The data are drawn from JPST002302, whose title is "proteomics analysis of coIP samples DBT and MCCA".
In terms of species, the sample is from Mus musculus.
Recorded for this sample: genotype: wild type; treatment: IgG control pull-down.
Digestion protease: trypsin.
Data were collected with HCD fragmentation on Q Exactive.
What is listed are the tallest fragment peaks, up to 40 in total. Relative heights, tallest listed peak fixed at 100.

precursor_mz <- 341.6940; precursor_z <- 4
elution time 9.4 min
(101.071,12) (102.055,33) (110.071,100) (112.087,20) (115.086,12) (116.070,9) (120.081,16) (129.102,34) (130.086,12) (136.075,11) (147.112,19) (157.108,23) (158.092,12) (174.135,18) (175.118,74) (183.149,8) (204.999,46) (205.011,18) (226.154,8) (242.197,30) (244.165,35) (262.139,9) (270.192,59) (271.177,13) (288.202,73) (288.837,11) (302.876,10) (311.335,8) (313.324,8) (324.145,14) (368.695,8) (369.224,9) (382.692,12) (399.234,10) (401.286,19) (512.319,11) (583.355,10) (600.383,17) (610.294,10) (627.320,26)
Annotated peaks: y1 at 175.118; y2 at 288.202; y3 at 401.286; y5 at 600.383; y6^2 at 369.224; b2 at 270.192; b3 at 399.234; b5 at 627.320; b6^2 at 382.692; y1-H2O at 157.108; y1-NH3 at 158.092; y2-NH3 at 271.177; y4-NH3 at 512.319; y5-NH3 at 583.355; b5-NH3 at 610.294; a2 at 242.197; immonium Q at 101.071; immonium E at 102.055; immonium H at 110.071; immonium R-NH3 at 112.087
Possible peptides:
#1 RLENNHAQLLR, probability 99%
Modifications: none
Elemental formula: C57H98N22O17
Precursor mass error: -0.8 ppm
Matched intensity: 64%
Backbone bonds with an ion: 7 of 10
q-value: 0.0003
Source protein: Caveolae-associated protein 2 (Cavin2, Q63918)
Organism: Mus musculus
Measured neutral mass: 1362.747 Da
Order not fixed by the main ion series: R1-L2, A7-Q8